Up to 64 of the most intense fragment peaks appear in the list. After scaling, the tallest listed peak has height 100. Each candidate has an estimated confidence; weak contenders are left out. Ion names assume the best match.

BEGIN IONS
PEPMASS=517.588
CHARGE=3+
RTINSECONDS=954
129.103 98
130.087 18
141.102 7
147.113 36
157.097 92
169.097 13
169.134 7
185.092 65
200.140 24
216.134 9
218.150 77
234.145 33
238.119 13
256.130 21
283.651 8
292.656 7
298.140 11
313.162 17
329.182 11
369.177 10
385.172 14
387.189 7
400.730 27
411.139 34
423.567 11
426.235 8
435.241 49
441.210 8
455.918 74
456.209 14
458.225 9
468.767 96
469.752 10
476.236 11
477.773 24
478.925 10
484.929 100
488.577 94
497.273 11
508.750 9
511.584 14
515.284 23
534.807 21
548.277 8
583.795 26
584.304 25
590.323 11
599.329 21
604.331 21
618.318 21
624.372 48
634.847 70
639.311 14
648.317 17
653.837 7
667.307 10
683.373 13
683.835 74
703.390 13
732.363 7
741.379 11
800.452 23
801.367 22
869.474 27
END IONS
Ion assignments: {"y1": 147.113, "y2": 218.150, "y4": 476.236, "y5": 604.331, "y7": 800.452, "y7++": 400.730, "y9++": 548.277, "y10++": 583.795, "y11++": 648.317, "y12++": 683.835, "y13++": 732.363, "y13+++": 488.577, "b2": 185.092, "b3": 256.130, "b4": 385.172, "b5": 456.209, "b6": 584.304, "b6++": 292.656, "b12++": 667.307, "y1-H2O": 129.103, "y1-NH3": 130.087, "y2-H2O": 200.140, "y3-H2O": 329.182, "y4-H2O": 458.225, "y8-H3PO4": 869.474, "y8-H3PO4++": 435.241, "y10-H3PO4++": 534.807, "y11-H3PO4++": 599.329, "y11-H2O++": 639.311, "y12-H3PO4++": 634.847, "y13-H3PO4++": 683.373, "b3-H2O": 238.119, "b6-H2O++": 283.651, "b12-H3PO4++": 618.318, "b13-H3PO4++": 653.837, "a2": 157.097, "parent-H3PO4+++": 484.929, "parent-H2O+++": 511.584, "internal PA-CO": 141.102, "internal PA": 169.097, "internal PAE": 298.140, "internal PAEA": 369.177, "internal KEE": 387.189, "internal PAEAK": 497.273}
First choice: SPAEAKS(ph)PVKEEAK
Certainty: high
Mods: phosphorylation on S7; Chemical formula: C63H108N17O26P; Matched intensity: 73%; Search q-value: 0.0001; Organism: Homo sapiens; Precursor neutral mass: 1549.742 Da

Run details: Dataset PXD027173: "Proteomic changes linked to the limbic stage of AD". Species sampled: Homo sapiens. Sample conditions: material: brain tissue, hippocampal formation; clinical group: Alzheimer's disease (Braak stage III-IV); extract: Fe(III)-IMAC phosphopeptide enrichment. The proteins underwent trypsin digestion. Measured on Q Exactive HF (HCD).